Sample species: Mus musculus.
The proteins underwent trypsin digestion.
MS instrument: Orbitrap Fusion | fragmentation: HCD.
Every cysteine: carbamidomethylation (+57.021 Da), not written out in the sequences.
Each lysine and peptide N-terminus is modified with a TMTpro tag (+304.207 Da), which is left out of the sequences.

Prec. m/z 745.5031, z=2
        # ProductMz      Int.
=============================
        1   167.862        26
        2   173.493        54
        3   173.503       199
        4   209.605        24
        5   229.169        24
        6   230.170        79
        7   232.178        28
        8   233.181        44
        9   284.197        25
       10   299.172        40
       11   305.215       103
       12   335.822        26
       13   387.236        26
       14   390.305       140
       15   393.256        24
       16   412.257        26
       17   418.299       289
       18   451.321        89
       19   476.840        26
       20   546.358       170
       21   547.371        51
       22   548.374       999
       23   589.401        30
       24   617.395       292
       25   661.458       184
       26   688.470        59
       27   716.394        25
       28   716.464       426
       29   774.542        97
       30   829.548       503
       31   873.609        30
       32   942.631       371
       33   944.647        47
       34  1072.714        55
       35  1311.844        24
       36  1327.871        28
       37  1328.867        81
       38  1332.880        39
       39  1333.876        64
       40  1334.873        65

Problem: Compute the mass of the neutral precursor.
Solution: Result 1488.992 Da; calc: (m/z − 1.00728) × 2.

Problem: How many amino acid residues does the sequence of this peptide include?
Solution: Residues: 8.

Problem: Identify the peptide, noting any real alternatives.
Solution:
- IQAVLLPK - near certain

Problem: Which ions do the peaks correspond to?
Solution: 548.374 [y2]; 829.548 [b5]; 716.464 [b4]; 942.631 [b6]; 617.395 [b3]; 418.299 [b1]; 661.458 [y3]; 546.358 [b2]; 390.305 [a1]; 305.215 [tag ion]; 774.542 [y4]; 451.321 [y1]; 688.470 [a4]; 1072.714 [y7]; 944.647 [y6]; 299.172 [internal QAV]; 589.401 [a3]; 873.609 [y5]; 412.257 [internal QAVL]; 284.197 [internal AVL]

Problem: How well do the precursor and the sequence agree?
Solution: Calculated m/z 745.5017 implies an error of +1.9 ppm.

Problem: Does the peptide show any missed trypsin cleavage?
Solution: Zero.

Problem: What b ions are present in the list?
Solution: b1, b2, b3, b4, b5 and b6.